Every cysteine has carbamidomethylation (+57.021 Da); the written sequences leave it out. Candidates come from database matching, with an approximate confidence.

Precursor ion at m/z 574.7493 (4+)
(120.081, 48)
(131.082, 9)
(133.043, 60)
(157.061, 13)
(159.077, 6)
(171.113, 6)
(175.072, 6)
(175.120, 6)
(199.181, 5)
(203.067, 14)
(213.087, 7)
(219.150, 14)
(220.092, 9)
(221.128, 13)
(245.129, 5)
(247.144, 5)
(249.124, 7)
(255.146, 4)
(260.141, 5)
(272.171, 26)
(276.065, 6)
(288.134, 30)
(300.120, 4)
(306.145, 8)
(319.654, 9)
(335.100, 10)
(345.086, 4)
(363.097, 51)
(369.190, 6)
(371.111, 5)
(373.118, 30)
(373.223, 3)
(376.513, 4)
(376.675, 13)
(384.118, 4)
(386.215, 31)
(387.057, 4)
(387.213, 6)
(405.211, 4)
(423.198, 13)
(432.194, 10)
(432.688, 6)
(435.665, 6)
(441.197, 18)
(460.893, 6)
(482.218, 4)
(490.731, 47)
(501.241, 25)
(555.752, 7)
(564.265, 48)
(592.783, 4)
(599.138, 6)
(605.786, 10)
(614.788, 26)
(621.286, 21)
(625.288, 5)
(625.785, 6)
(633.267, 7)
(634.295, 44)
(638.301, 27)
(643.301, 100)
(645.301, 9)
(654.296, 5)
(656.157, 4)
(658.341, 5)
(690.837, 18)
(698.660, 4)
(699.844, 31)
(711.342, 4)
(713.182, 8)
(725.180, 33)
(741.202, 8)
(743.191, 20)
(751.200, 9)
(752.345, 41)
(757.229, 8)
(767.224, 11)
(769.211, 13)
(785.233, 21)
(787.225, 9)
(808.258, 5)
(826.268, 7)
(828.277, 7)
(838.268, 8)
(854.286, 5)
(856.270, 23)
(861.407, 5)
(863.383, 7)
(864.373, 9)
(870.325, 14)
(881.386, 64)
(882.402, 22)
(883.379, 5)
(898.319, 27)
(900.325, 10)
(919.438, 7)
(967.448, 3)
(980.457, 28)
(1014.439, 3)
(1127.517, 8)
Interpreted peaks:
* 120.08 = F immonium
* 131.08 = GT-CO internal
* 133.04 = C(cam) immonium
* 159.08 = GT internal
* 171.11 = LG internal
* 175.07 = a2
* 175.12 = y1
* 203.07 = b2
* 219.15 = FV-CO internal
* 221.13 = TF-CO internal
* 247.14 = FV internal
* 249.12 = TF internal
* 255.15 = y2-NH3
* 272.17 = y2
* 276.07 = DC internal
* 288.13 = GTF-H2O internal
* 306.15 = GTF internal
* 319.65 = y5^2+
* 335.10 = a3
* 345.09 = b3-H2O
* 363.10 = b3
* 369.19 = y3-NH3
* 373.12 = DCP internal
* 376.51 = y9^3+
* 376.68 = y6^2+
* 386.22 = y3
* 405.21 = GTFV internal
* 432.19 = y7-H2O^2+
* 432.69 = y7-NH3^2+
* 441.20 = y7^2+
* 482.22 = y8-NH3^2+
* 490.73 = y8^2+
* 501.24 = y4
* 555.75 = y9-NH3^2+
* 564.27 = y9^2+
* 605.79 = y10-H2O^2+
* 614.79 = y10^2+
* 634.30 = y11-H2O^2+
* 638.30 = y5
* 643.30 = y11^2+
* 645.30 = y17^3+
* 690.84 = y12-H2O^2+
* 699.84 = y12^2+
* 752.35 = y6
* 767.22 = b7-H2O
* 785.23 = b7
* 863.38 = y7-H2O
* 870.33 = a8
* 881.39 = y7
* 898.32 = b8
* 967.45 = y17^2+
* 980.46 = y8
* 1127.52 = y9
Top hit: SDCPDSTLLGTFVENHDNPR, carrying a sodium ion in place of a proton (+21.982 Da) at an undetermined site
P(correct): 0.90
Neutral mass: 2294.968 Da

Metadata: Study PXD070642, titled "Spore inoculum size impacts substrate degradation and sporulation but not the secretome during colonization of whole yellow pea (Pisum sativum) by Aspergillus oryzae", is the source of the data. The study covers Lathyrus oleraceus and Aspergillus oryzae RIB40. Sample conditions: material: aqueous extract of colonized pea; time: 7 days; medium: whole yellow pea (solid-state fermentation). Proteolysis: trypsin. The peptides were measured on Orbitrap Exploris 480.